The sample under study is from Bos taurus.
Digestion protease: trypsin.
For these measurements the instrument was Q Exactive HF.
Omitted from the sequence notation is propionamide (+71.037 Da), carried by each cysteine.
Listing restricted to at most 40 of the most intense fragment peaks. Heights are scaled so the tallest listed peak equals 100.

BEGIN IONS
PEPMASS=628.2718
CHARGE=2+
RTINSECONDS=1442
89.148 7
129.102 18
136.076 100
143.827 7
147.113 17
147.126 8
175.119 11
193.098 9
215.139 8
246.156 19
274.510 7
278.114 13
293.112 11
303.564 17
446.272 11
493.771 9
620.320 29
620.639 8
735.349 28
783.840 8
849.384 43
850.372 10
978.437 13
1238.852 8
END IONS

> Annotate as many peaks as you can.
immonium Y = 136.076 | y1+ = 175.119 | y2+ = 246.156 | b3+ = 278.114 | int(YE) = 293.112 | y4+ = 446.272 | y5+ = 620.320 | y6+ = 735.349 | y7+ = 849.384 | y8+ = 978.437

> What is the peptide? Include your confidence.
- GGYENDCSIAR (confidence 0.99)

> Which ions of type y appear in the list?
y1, y2, y4, y5, y6, y7 and y8.

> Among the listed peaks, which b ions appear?
b3.

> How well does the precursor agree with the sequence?
m/z (calc) = 628.2722; error = -0.7 ppm.